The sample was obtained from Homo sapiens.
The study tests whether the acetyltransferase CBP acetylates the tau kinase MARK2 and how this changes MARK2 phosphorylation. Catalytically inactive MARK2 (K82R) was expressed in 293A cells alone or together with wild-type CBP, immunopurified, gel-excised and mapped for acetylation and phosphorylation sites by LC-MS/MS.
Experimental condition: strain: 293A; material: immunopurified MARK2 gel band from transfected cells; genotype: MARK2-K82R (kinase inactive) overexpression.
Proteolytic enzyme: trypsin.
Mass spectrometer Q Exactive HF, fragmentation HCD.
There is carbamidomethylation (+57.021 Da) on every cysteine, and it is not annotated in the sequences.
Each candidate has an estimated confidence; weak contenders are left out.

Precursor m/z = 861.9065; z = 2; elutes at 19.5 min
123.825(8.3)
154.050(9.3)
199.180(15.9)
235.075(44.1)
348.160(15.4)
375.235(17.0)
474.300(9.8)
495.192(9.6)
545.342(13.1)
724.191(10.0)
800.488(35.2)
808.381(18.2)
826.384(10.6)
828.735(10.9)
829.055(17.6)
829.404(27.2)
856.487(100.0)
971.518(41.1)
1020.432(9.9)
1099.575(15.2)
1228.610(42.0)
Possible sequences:
- SM[+15.9949]LM[+15.9949]EQDPDVAVTVR (0.99)
Calculated monoisotopic mass: 1721.7964 Da | Backbone bonds with an ion: 9 of 14 | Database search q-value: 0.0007 | Protein's organism: Homo sapiens | Order not shown by the fragments: S1-M2, P8-V10, T13-R15
Annotated peaks: {"856.487": "y8", "235.075": "b2", "1228.610": "y11", "971.518": "y9", "375.235": "y3", "348.160": "b3", "1099.575": "y10", "545.342": "y5", "474.300": "y4", "495.192": "b4"}